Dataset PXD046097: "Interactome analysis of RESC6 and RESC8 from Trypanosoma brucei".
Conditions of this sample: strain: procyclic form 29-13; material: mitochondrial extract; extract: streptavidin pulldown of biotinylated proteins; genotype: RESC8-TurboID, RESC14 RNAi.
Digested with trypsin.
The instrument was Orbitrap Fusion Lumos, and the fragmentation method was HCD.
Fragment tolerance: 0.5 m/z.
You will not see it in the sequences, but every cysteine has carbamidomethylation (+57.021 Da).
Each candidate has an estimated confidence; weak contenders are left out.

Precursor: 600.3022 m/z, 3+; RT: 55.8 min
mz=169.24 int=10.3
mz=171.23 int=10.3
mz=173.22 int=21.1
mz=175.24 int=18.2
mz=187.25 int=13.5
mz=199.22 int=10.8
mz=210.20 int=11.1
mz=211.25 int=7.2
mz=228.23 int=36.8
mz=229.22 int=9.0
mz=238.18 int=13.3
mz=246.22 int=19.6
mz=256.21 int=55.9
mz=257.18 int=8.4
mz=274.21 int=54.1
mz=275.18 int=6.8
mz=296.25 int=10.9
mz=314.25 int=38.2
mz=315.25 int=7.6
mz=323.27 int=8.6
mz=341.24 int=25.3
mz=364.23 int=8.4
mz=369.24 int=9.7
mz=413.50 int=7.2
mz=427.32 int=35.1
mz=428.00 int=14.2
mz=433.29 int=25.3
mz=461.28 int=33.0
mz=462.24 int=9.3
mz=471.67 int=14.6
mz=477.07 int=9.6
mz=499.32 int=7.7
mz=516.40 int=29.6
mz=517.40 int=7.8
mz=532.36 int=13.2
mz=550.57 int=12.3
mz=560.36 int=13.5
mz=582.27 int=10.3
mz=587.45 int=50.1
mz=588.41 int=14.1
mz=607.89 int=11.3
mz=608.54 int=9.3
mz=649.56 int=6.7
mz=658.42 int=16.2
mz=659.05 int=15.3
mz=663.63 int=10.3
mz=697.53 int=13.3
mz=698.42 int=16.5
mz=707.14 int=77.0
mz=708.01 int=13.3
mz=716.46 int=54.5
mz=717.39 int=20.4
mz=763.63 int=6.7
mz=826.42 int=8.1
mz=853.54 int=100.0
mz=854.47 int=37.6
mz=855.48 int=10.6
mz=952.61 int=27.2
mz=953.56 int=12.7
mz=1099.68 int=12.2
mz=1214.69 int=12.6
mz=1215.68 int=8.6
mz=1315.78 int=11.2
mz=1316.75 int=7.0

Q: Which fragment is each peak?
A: b2+ = 173.22; y1+ = 175.24; y3++ = 210.20; a3+ = 246.22; b3-H2O+ = 256.21; b3+ = 274.21; b4-H2O+ = 369.24; y7++ = 427.32; y12+++ = 471.67; y8++ = 477.07; y4-NH3+ = 499.32; y4+ = 516.40; y4+ M+1 = 517.40; y9++ = 550.57; y5+ = 587.45; y5+ M+1 = 588.41; y10++ = 607.89; y11-H2O++ = 649.56; y11++ = 658.42; y12++ = 707.14; y6+ = 716.46; y6+ M+1 = 717.39; y13++ = 763.63; y7+ = 853.54; y7+ M+1 = 854.47; y8+ = 952.61; y8+ M+1 = 953.56; y9+ = 1099.68; y10+ = 1214.69; y10+ M+1 = 1215.68; y11+ = 1315.78; y11+ M+1 = 1316.75

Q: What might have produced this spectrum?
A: DGTLPTDFVHEAPLMR, firm

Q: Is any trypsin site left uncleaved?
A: Missed sites: 0.

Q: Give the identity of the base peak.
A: For m/z 853.54, the assignment is y7+: the last 7 residues (HEAPLMR), charge 1+.

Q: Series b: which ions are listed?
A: b2 and b3.

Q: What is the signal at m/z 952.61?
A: The identity of the m/z 952.61 peak is y8+: the last 8 residues (VHEAPLMR), charge 1+.